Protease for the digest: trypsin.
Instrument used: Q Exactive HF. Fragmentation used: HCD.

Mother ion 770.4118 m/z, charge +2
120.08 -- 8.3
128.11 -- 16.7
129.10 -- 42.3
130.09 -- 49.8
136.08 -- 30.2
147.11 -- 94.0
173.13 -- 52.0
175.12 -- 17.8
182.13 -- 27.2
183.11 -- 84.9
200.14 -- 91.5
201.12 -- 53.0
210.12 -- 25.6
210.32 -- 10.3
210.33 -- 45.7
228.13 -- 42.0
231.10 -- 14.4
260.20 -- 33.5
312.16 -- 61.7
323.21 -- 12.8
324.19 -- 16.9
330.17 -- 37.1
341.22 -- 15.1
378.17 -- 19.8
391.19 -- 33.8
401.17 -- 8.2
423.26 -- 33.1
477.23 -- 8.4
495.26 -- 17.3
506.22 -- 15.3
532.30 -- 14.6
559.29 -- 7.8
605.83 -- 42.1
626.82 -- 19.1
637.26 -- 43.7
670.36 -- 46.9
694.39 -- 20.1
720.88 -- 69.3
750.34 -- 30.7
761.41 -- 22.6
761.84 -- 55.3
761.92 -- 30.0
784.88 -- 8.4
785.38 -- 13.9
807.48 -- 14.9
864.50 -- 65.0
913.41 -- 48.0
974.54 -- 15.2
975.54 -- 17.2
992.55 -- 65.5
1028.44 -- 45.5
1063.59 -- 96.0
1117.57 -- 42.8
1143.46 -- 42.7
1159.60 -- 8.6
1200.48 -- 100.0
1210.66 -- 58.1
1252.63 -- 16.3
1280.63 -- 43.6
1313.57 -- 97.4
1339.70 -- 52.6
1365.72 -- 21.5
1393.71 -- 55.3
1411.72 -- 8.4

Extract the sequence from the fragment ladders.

Charge 2+ and m/z 770.4118 put the neutral mass of the precursor at 1538.809 Da.

Reading the y ions from the C-terminus, with water plus a proton (19.018) as the start:
y1 147.11: +128.09 = K
y2 260.20: +113.09 = L/I
y3 423.26: +163.06 = Y
y5 694.39: +271.13 = perhaps D + R (order unknown)
y6 807.48: +113.09 = L/I
y7 864.50: +57.02 = G
y8 992.55: +128.05 = Q
y9 1063.59: +71.04 = A
y10 1210.66: +147.07 = F
y11 1339.70: +129.04 = E
From: last y ion; to: whole peptide (MH+); difference: 200.12 = perhaps L/I + S, or T + V (order unknown)

Take a proton (1.007) as the start and read the b series from the N-terminus:
b2 201.12: +200.11 = perhaps L/I + S, or T + V (order unknown)
b3 330.17: +129.05 = E
b4 477.23: +147.06 = F
b 1117.57: +640.34 = residues not identified by this step
b 1280.63: +163.06 = Y
b 1393.71: +113.08 = L/I
Remainder from the last b ion to MH+ minus water: 128.10 = K

These steps get as far as <gap 200.11>EFAQGL<gap 271.13>YLK, leaving the gaps open. L stands for leucine or isoleucine, which have the same mass.

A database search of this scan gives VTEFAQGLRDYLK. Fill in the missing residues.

200.11: VT, 200.116 by calculation
271.13: RD, 271.128 by calculation
Its calculated mass is 1538.809 Da, and the precursor gives 1538.809.

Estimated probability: 99%
Assignments: 120.08 is immonium F, 129.10 is y1-H2O+, 130.09 is y1-NH3+, 136.08 is immonium Y, 147.11 is y1+, 173.13 is a2+, 183.11 is b2-H2O+, 201.12 is b2+, 231.10 is internal TE, 260.20 is y2+, 312.16 is b3-H2O+, 330.17 is b3+, 378.17 is internal TEF, 423.26 is y3+, 477.23 is b4+, 532.30 is y9++, 559.29 is b10++, 605.83 is y10++, 670.36 is y11++, 694.39 is y5+, 720.88 is y12++, 761.41 is p-H2O++, 807.48 is y6+, 864.50 is y7+, 974.54 is y8-H2O+, 975.54 is y8-NH3+, 992.55 is y8+, 1063.59 is y9+, 1117.57 is b10+, 1210.66 is y10+, 1252.63 is a11+, 1280.63 is b11+, 1339.70 is y11+, 1365.72 is a12+, 1393.71 is b12+